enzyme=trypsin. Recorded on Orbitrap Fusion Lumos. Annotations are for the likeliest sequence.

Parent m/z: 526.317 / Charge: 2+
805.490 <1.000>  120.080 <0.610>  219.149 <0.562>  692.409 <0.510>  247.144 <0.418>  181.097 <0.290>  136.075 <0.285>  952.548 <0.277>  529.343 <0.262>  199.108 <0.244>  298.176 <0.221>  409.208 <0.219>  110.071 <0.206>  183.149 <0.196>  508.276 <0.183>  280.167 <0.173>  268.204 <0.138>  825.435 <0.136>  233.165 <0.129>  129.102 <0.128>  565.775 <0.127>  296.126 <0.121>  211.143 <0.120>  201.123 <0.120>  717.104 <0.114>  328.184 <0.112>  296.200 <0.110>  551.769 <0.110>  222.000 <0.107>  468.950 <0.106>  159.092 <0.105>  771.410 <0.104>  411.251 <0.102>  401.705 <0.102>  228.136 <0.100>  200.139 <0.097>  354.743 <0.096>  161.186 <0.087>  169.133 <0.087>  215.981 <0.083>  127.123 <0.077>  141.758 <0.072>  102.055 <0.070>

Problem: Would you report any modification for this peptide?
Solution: Modifications to report: none.

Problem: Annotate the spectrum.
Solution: 805.490 (y6); 120.080 (imm F); 219.149 (a2); 692.409 (y5); 247.144 (b2); 136.075 (imm Y); 952.548 (y7); 529.343 (y4)

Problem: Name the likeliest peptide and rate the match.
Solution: VFLYQILR (almost certain)

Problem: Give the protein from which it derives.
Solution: Serine/threonine-protein kinase NLK (NLK, Q9UBE8), residues 243 to 250.

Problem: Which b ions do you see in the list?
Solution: b2.

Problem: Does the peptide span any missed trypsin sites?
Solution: The peptide contains none.

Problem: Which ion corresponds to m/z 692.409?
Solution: The ion observed at m/z 692.409 is y5. It represents the last 5 residues (YQILR), charge 1+.